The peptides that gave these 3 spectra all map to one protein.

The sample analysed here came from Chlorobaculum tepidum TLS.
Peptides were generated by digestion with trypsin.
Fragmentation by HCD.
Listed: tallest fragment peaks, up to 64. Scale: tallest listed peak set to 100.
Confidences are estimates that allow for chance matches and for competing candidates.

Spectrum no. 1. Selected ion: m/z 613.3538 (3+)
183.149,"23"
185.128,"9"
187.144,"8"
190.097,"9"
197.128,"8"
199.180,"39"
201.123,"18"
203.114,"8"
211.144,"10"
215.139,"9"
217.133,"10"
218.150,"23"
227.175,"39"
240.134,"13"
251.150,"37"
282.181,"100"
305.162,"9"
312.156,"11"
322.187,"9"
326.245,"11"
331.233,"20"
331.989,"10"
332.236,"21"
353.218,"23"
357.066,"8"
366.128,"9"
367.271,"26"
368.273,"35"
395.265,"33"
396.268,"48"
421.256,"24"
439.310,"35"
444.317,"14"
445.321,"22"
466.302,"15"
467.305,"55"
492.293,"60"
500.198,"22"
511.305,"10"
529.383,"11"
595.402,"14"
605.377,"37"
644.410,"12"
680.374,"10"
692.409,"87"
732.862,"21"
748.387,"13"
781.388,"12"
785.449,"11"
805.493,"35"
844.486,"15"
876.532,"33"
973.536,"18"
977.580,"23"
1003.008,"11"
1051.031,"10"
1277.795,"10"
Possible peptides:
  ILVGYSDITALSLAVFR (confidence 0.99)
Peak labels: {"y2": 322.187, "y3": 421.256, "y4": 492.293, "y5": 605.377, "y6": 692.409, "y7": 805.493, "y8": 876.532, "y9": 977.580, "b2": 227.175, "b3": 326.245, "b7": 748.387, "y2-17": 305.162, "a2": 199.180, "int(YSD)": 366.128}
Probable second peptide in the scan: LHLFIEKPITATLEEADKLIR/4 at m/z 613.36, with b2 251.150, b4 511.305, y4 529.383, y5 644.410, y7 844.486, y8 973.536

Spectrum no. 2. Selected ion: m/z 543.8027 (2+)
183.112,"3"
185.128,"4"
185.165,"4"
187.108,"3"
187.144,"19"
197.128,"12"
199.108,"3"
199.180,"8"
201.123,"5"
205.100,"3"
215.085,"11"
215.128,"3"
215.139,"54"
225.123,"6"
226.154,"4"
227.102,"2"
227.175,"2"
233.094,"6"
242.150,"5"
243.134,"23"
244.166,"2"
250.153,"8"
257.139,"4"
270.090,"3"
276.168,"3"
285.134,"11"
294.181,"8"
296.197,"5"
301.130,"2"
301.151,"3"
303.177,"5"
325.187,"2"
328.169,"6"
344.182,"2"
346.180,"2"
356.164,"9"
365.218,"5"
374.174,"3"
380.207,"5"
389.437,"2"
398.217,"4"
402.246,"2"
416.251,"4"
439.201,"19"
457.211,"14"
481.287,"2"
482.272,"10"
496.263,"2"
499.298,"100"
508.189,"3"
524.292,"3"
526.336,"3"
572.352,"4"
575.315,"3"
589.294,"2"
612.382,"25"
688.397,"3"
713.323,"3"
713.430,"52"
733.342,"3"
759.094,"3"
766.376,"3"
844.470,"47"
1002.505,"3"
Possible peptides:
  ELMTLPVGAR (confidence 0.99)
Peak labels: {"y3": 303.177, "y4": 402.246, "y5": 499.298, "y5^2+": 250.153, "y6": 612.382, "y7": 713.430, "y8": 844.470, "b2": 243.134, "b3": 374.174, "y5-17": 482.272, "b2-18": 225.123, "b3-18": 356.164, "b4-18": 457.211, "a2": 215.139, "a3": 346.180, "int(PV)": 197.128, "int(MT-28)": 205.100, "int(MT-18)": 215.085, "int(MT)": 233.094, "int(PVGA)": 325.187}

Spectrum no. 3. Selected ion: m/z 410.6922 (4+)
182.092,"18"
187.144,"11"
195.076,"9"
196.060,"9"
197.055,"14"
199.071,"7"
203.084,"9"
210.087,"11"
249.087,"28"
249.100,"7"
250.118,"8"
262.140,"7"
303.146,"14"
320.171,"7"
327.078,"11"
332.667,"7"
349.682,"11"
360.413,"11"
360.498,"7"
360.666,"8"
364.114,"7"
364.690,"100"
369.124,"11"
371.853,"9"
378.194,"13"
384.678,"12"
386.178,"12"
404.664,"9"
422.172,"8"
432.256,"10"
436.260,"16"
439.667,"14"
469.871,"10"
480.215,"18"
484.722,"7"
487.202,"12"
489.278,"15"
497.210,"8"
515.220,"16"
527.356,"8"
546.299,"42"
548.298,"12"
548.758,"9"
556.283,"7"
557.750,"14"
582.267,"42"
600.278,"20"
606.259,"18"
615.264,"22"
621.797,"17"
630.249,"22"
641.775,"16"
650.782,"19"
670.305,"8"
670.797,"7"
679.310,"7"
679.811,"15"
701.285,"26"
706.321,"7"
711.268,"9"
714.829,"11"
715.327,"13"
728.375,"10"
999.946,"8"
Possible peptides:
  NPADENRDYRFDK (confidence 0.99)
Peak labels: {"y2": 262.140, "y5": 728.375, "y5^2+": 364.690, "y8^3+": 371.853, "y9^2+": 621.797, "y10^2+": 679.310, "y11^2+": 714.829, "y8-17^2+": 548.758, "y10-18^2+": 670.305, "y10-17^2+": 670.797, "y11-17^2+": 706.321, "b2-17": 195.076, "int(NRD)": 386.178, "int(DENR)": 515.220, "int(DYRF)": 582.267, "y11^2+ M+1": 715.327}

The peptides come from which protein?
Muramoyltetrapeptide carboxypeptidase, putative (CT2236, Q8KAC7).

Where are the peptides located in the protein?
ILVGYSDITALSLAVFR (107-123), NPADENRDYRFDK (247-259), ELMTLPVGAR (285-294).

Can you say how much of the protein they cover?
Residue count: 40 covered of 315 total (13%).